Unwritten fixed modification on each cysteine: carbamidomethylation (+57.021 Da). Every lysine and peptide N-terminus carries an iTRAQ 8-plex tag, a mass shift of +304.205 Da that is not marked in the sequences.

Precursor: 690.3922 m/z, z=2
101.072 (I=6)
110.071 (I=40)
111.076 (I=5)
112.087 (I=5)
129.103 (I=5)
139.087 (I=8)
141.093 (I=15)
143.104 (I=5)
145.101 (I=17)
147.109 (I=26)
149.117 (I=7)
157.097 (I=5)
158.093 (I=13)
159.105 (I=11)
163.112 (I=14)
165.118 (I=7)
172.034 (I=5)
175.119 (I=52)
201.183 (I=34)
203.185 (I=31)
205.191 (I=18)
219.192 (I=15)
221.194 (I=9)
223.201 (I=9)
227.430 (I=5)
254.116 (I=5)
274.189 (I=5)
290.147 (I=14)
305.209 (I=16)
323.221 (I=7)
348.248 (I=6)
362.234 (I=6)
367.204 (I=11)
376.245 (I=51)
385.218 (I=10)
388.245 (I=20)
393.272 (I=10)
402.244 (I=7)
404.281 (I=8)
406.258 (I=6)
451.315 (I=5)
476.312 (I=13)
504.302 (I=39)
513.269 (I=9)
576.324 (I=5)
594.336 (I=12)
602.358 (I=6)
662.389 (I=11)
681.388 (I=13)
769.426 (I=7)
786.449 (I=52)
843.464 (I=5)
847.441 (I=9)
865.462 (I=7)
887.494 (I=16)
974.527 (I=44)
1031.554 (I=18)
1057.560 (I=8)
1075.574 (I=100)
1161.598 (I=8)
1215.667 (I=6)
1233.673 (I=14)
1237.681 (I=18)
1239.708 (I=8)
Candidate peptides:
* TSTPSSIQVR, secure
Mods: only the fixed ones
Theoretical neutral mass: 1378.7723 Da
Backbone bonds with an ion: 8 of 9
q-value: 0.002
Protein match: Apoptotic chromatin condensation inducer in the nucleus (ACIN1, A0A8C2R156)
Organism: Capra hircus
Residues the ladder does not order: P4-S5
Fragment assignments:
101.072 (I=6) imm(Q)
110.071 (I=40) n/a
111.076 (I=5) n/a
112.087 (I=5) imm(R-NH3)
129.103 (I=5) n/a
139.087 (I=8) n/a
141.093 (I=15) n/a
143.104 (I=5) n/a
145.101 (I=17) n/a
147.109 (I=26) n/a
149.117 (I=7) n/a
157.097 (I=5) n/a
158.093 (I=13) y1-NH3+
159.105 (I=11) n/a
163.112 (I=14) n/a
165.118 (I=7) n/a
172.034 (I=5) n/a
175.119 (I=52) y1+
201.183 (I=34) n/a
203.185 (I=31) n/a
205.191 (I=18) n/a
219.192 (I=15) n/a
221.194 (I=9) n/a
223.201 (I=9) n/a
227.430 (I=5) n/a
254.116 (I=5) n/a
274.189 (I=5) y2+
290.147 (I=14) n/a
305.209 (I=16) n/a
323.221 (I=7) n/a
348.248 (I=6) n/a
362.234 (I=6) n/a
367.204 (I=11) n/a
376.245 (I=51) n/a
385.218 (I=10) y3-NH3+
388.245 (I=20) n/a
393.272 (I=10) n/a
402.244 (I=7) y3+
404.281 (I=8) n/a
406.258 (I=6) b1+
451.315 (I=5) n/a
476.312 (I=13) n/a
504.302 (I=39) n/a
513.269 (I=9) PSSIQ internal
576.324 (I=5) b3-H2O+
594.336 (I=12) b3+
602.358 (I=6) y5+
662.389 (I=11) n/a
681.388 (I=13) parent-H2O++
769.426 (I=7) y7-NH3+
786.449 (I=52) y7+
843.464 (I=5) n/a
847.441 (I=9) b6-H2O+
865.462 (I=7) b6+
887.494 (I=16) y8+
974.527 (I=44) y9+
1031.554 (I=18) n/a
1057.560 (I=8) n/a
1075.574 (I=100) n/a
1161.598 (I=8) n/a
1215.667 (I=6) n/a
1233.673 (I=14) n/a
1237.681 (I=18) n/a
1239.708 (I=8) n/a

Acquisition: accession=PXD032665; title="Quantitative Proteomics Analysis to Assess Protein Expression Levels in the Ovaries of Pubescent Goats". Material from Capra hircus was analysed. Experimental condition: strain: Anhui white goat; material: ovary; itraq mix: prepubertal and pubertal ovaries. Digestion enzyme: trypsin. Analysis was carried out on Q Exactive HF.